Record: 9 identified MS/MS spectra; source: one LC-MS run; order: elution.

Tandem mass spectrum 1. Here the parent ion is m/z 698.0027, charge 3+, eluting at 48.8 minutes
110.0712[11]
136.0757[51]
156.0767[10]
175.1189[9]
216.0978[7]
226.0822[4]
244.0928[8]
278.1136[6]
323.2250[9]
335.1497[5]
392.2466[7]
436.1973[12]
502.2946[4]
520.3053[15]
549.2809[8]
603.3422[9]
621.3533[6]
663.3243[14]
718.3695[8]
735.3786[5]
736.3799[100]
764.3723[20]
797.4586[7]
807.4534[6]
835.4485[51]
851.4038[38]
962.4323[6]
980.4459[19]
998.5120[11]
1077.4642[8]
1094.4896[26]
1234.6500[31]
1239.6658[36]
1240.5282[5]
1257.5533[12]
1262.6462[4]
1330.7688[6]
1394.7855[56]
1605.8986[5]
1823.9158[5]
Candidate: (+304.21)-SQTDVYNESTNLTC(+57.02)R - 99%
Precursor error: -0.0 ppm
Assignments: 136.0757 imm. Y, 175.1189 y1, 216.0978 internal TN, 226.0822 internal NE-H2O, 244.0928 internal NE, 278.1136 internal YN, 335.1497 y2, 392.2466 b1, 436.1973 y3, 502.2946 b2-H2O, 520.3053 b2, 549.2809 y4, 603.3422 b3-H2O, 621.3533 b3, 663.3243 y5, 718.3695 b4-H2O, 736.3799 b4, 764.3723 y6, 807.4534 a5, 835.4485 b5, 851.4038 y7, 962.4323 y8-H2O, 980.4459 y8, 998.5120 b6, 1077.4642 y9-NH3, 1094.4896 y9, 1240.5282 y10-NH3, 1257.5533 y10

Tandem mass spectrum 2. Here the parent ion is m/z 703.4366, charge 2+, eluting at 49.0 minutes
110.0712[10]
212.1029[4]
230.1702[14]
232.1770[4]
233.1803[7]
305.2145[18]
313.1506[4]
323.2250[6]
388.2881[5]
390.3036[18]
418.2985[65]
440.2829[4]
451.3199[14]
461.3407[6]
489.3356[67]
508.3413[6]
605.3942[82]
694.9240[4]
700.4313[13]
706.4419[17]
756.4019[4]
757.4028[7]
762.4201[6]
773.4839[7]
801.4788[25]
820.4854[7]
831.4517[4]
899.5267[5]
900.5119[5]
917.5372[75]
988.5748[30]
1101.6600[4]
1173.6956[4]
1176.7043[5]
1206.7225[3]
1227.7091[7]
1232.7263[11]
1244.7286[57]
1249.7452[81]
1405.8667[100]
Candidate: (+304.21)-LAPNTPGK(+304.21) - 99%
Precursor error: +0.0 ppm
Assignments: 212.1029 internal PN, 305.2145 tag ion, 313.1506 internal PNT, 390.3036 a1, 418.2985 b1, 451.3199 y1, 461.3407 a2, 489.3356 b2, 508.3413 y2, 605.3942 y3, 694.9240 p-NH3++, 700.4313 b4, 706.4419 y4, 773.4839 a5, 801.4788 b5, 820.4854 y5, 899.5267 y6-H2O, 900.5119 y6-NH3, 917.5372 y6, 988.5748 y7, 1405.8667 p

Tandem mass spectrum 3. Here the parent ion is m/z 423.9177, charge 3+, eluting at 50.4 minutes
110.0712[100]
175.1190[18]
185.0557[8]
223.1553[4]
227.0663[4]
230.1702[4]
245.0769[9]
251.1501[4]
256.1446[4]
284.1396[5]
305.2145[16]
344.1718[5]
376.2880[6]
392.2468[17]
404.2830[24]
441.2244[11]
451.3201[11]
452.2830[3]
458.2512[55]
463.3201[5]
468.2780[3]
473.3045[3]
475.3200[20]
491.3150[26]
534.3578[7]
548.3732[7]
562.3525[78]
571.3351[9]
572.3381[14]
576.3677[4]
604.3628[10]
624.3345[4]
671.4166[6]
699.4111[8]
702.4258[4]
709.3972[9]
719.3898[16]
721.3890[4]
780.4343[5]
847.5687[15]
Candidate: (+304.21)-SVAHLPWR - 99%
Precursor error: -0.1 ppm
Assignments: 110.0712 imm. H, 175.1190 y1, 223.1553 internal HL-CO, 251.1501 internal HL, 256.1446 internal PW-CO, 284.1396 internal PW, 305.2145 tag ion, 344.1718 y2-NH3, 392.2468 b1, 441.2244 y3-NH3, 458.2512 y3, 463.3201 a2, 473.3045 b2-H2O, 491.3150 b2, 534.3578 a3, 562.3525 b3, 571.3351 y4, 671.4166 a4, 699.4111 b4

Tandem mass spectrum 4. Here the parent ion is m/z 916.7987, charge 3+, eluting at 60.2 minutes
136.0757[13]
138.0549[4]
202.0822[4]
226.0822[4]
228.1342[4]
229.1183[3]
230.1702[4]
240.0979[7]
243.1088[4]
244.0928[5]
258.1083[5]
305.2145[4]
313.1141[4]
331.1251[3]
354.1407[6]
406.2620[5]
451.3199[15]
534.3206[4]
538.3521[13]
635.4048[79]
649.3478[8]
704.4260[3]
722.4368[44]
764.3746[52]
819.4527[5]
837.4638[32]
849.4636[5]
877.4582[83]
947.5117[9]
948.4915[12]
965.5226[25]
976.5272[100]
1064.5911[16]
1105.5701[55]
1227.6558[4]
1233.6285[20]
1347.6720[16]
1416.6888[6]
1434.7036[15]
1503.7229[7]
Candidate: (+304.21)-TQDDLVEQNSSYVQDSPSK(+304.21) - 99%
Precursor error: -0.1 ppm
Assignments: 136.0757 imm. Y, 202.0822 internal NS, 228.1342 internal VQ, 229.1183 internal DL, 240.0979 internal EQ-H2O, 243.1088 internal QN, 244.0928 internal QD, 258.1083 internal EQ, 305.2145 tag ion, 313.1141 internal QDS-H2O, 331.1251 internal QDS, 406.2620 b1, 451.3199 y1, 534.3206 b2, 538.3521 y2, 635.4048 y3, 649.3478 b3, 704.4260 y4-H2O, 722.4368 y4, 764.3746 b4, 819.4527 y5-H2O, 837.4638 y5, 849.4636 a5, 877.4582 b5, 947.5117 y6-H2O, 948.4915 y6-NH3, 965.5226 y6, 976.5272 b6, 1064.5911 y7, 1105.5701 b7, 1227.6558 y8, 1233.6285 b8, 1347.6720 b9, 1416.6888 b10-H2O, 1434.7036 b10, 1503.7229 b11-H2O

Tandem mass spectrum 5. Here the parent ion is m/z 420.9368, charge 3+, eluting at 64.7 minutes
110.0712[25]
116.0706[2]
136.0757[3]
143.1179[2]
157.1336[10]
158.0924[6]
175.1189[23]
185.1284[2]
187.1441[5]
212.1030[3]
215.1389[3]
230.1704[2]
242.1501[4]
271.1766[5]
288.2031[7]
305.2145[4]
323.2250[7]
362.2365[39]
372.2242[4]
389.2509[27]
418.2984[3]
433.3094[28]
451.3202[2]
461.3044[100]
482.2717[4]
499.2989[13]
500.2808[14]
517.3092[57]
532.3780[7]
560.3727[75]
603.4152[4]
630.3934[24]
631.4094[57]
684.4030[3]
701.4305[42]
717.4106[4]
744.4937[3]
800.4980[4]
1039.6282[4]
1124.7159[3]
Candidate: (+304.21)-GVVALQTLR - 99%
Precursor error: -0.0 ppm
Assignments: 157.1336 internal AL-CO, 158.0924 y1-NH3, 175.1189 y1, 185.1284 internal AL, 187.1441 internal TL-CO, 215.1389 internal TL, 242.1501 internal LQ, 271.1766 y2-NH3, 288.2031 y2, 305.2145 tag ion, 362.2365 b1, 372.2242 y3-NH3, 389.2509 y3, 433.3094 a2, 461.3044 b2, 499.2989 y4-H2O, 500.2808 y4-NH3, 517.3092 y4, 532.3780 a3, 560.3727 b3, 603.4152 a4, 630.3934 y5, 631.4094 b4, 684.4030 y6-NH3, 701.4305 y6, 744.4937 b5, 800.4980 y7

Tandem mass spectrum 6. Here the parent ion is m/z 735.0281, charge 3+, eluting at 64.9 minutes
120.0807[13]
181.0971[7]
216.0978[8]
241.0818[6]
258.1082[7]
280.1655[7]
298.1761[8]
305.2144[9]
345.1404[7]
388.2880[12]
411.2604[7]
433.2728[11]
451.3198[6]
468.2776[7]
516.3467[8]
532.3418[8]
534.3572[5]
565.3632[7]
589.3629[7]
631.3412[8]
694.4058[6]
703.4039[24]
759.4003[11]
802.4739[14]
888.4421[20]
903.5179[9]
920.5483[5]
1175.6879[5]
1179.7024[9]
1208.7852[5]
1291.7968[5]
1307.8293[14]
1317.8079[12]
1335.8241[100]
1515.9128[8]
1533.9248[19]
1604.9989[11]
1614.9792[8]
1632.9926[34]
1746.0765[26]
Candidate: (+304.21)-YYQEFEDTEENK(+304.21) - 99%
Precursor error: +0.5 ppm
Assignments: 120.0807 imm. F, 305.2144 tag ion, 451.3198 y1, 468.2776 b1, 565.3632 y2, 631.3412 b2, 694.4058 y3, 759.4003 b3, 888.4421 b4

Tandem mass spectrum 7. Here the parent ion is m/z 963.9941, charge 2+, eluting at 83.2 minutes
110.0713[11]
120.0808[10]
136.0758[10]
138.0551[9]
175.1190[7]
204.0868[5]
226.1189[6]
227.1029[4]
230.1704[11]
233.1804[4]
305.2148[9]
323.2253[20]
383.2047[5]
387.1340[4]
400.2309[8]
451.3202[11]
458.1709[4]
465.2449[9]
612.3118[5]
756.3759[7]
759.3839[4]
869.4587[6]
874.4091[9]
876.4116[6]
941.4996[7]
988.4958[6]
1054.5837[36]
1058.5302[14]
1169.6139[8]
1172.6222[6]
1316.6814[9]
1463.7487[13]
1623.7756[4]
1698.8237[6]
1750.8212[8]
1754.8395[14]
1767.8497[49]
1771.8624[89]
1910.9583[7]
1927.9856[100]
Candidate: (+304.21)-C(+57.02)FFDIAINNQPAGR - 90%
Precursor error: -0.3 ppm
Assignments: 120.0808 imm. F, 175.1190 y1, 305.2148 tag ion, 383.2047 y4-NH3, 400.2309 y4, 465.2449 b1, 612.3118 b2, 756.3759 y7, 759.3839 b3, 869.4587 y8, 874.4091 b4, 1058.5302 b6

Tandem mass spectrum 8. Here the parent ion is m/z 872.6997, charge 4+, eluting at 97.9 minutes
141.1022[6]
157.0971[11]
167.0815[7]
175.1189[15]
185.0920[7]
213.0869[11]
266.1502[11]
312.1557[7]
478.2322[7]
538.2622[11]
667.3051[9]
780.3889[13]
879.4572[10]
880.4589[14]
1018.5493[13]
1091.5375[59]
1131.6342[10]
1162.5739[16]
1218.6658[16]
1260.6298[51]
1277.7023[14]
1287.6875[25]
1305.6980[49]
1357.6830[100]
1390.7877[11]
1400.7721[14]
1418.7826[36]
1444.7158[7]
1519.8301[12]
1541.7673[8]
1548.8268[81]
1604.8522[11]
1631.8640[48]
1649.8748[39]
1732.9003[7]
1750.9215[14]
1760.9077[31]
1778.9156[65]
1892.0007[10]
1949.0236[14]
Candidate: (+304.21)-GRLEEELSSLETELGPSPPAPDVLEFTDR - 90%
Precursor error: +0.2 ppm
Assignments: 157.0971 internal PS-CO, 167.0815 internal PS-H2O, 175.1189 y1, 185.0920 internal PS, 213.0869 internal PD, 266.1502 internal PPA, 312.1557 internal PDV, 478.2322 internal PPAPD, 538.2622 y4, 667.3051 y5, 780.3889 y6, 879.4572 y7, 880.4589 b13-H2O++, 1018.5493 b6, 1091.5375 y9, 1131.6342 b7, 1162.5739 y10, 1218.6658 b8, 1277.7023 a9, 1287.6875 b9-H2O, 1305.6980 b9, 1390.7877 a10, 1400.7721 b10-H2O, 1418.7826 b10

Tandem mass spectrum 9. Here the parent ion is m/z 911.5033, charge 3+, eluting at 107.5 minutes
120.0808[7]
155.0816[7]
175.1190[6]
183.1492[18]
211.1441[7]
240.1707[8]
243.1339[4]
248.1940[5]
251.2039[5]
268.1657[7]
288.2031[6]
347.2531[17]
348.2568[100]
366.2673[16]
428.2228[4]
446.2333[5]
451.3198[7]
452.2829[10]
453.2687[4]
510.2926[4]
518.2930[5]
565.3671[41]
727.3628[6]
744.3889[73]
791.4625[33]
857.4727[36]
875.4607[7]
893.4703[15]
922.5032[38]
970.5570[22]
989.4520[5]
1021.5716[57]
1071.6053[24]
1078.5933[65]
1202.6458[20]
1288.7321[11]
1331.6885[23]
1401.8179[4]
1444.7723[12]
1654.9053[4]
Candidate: (+304.21)-FIPEMVGPILEMTLIPETELR - 99%
Precursor error: +0.6 ppm
Assignments: 120.0808 imm. F, 155.0816 internal GP, 175.1190 y1, 183.1492 internal IP-CO, 211.1441 internal IP, 243.1339 internal LE, 268.1657 internal GPI, 288.2031 y2, 452.2829 b1, 453.2687 internal PILE, 518.2930 y4, 565.3671 b2, 727.3628 y6-NH3, 744.3889 y6, 791.4625 b4, 857.4727 y7, 922.5032 b5, 970.5570 y8, 1021.5716 b6, 1071.6053 y9, 1078.5933 b7, 1202.6458 y10, 1288.7321 b9, 1331.6885 y11, 1401.8179 b10, 1444.7723 y12, 1654.9053 y14

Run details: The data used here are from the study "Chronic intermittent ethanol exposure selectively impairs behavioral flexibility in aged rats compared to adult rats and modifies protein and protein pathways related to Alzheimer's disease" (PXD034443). The sample analysed here came from Rattus norvegicus. Digestion was done with trypsin. The instrument was Q Exactive HF.